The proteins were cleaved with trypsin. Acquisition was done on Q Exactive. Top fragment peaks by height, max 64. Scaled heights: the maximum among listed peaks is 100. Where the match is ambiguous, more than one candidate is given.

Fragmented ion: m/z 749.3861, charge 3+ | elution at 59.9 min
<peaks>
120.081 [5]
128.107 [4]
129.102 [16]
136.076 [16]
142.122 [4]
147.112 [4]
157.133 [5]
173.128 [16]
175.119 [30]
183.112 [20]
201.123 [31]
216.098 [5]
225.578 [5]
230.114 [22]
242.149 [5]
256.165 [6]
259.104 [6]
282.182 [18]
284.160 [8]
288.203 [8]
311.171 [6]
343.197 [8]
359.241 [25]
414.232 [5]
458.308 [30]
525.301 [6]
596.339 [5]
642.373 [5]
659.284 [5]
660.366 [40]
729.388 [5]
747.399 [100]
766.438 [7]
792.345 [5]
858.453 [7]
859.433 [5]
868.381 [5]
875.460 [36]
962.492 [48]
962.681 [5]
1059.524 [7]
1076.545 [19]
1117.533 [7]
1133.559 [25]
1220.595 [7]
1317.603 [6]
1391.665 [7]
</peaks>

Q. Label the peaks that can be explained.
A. 175.119: y1 +R, 288.203: y2 +L, 359.241: y3 +A, 458.308: y4 +V, 660.366: y6 +SD, 747.399: y7 +S, 875.460: y8 +Q, 962.492: y9 +S, 1076.545: y10 +N, 1133.559: y11 +G, 1220.595: y12 +S, 1391.665: y14 +GN, 859.433: y18^2, 201.123: b2 +VT, 642.373: b6, 729.388: y7-H2O, 1059.524: y10-NH3, 1317.603: y13-NH3, 183.112: b2-H2O, 282.182: b3-H2O, 766.438: b8-H2O, 173.128: a2, 216.098: int SQ, 230.114: int TQ, 242.149: int QL, 256.165: int LAA, 259.104: int GNS, 343.197: int TQL, 414.232: int TQLA

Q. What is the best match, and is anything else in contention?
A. VTVTQLAAAGNSGNSQSSDVALR (prob. 99%)

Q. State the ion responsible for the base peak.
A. Peak m/z 747.399 -> y7: the last 7 residues (SSDVALR), charge 1+.